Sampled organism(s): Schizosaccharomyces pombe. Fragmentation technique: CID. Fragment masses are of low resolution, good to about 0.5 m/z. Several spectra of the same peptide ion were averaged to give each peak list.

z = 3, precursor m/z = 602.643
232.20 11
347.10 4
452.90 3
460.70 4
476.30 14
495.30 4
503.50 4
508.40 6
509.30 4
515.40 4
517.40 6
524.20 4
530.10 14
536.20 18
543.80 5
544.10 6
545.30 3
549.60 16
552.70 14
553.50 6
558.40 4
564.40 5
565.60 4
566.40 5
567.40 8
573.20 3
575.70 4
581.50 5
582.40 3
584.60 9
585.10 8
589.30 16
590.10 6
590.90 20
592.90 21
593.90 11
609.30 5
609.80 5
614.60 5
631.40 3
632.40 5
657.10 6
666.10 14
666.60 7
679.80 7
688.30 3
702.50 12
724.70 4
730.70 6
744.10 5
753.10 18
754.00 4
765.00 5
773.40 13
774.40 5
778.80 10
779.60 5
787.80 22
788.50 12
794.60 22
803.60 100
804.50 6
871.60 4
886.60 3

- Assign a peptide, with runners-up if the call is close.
  - SITGGEHHTLALLEDGR, probability 99%

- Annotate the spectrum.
  232.20 [y2], 476.30 [y4], 536.20 [y15+++], 552.70 [b11++], 589.30 [y5], 631.40 [y11++], 666.10 [b13++], 702.50 [y6], 753.10 [y14++], 773.40 [y7], 774.40 [y7 isotope], 787.80 [b15++], 794.60 [y15-H2O++], 803.60 [y15++], 886.60 [y8]

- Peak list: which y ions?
  y2, y4, y5, y6, y7, y8, y11, y14 and y15.

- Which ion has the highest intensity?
  The peak at m/z 803.60 comes from y15++, that is, the last 15 residues (TGGEHHTLALLEDGR), charge 2+.

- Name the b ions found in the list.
  b11, b13 and b15.